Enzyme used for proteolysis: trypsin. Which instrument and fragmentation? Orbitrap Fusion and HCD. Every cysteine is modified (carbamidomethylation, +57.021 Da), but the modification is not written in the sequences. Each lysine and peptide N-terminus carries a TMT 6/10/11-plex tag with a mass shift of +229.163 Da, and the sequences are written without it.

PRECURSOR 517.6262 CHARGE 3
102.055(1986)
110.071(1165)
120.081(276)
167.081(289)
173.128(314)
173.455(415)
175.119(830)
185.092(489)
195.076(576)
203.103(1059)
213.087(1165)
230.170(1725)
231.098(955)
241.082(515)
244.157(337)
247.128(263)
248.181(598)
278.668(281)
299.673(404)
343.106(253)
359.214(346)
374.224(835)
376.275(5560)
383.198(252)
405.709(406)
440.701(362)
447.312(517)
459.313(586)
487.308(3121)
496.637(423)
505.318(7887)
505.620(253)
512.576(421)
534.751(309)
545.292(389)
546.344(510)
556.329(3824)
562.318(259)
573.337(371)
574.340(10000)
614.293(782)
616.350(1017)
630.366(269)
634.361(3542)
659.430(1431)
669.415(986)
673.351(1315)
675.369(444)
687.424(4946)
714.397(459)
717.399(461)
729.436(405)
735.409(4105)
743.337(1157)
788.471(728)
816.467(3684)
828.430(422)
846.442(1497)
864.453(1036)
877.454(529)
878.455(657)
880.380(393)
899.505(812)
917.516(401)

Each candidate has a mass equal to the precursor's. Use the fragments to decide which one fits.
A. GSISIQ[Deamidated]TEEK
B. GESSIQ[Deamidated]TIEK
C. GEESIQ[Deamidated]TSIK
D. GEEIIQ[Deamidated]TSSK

(A)

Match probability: 99%
Fragment assignments: imm. E at 102.055 | int(Q[Deamidated]T-CO) at 203.103 | int(Q[Deamidated]T-H2O) at 213.087 | cleaved tag at 230.170 | int(Q[Deamidated]T) at 231.098 | y2-H2O^2 at 244.157 | b2 at 374.224 | y1 at 376.275 | a3 at 459.313 | b3 at 487.308 | y2 at 505.318 | a4 at 546.344 | b4-H2O at 556.329 | b4 at 574.340 | y3-H2O at 616.350 | y3 at 634.361 | a5 at 659.430 | b5-H2O at 669.415 | b5 at 687.424 | y4-H2O at 717.399 | y4 at 735.409 | a6 at 788.471 | b6 at 816.467 | y5-H2O at 846.442 | y5 at 864.453 | b7-H2O at 899.505 | b7 at 917.516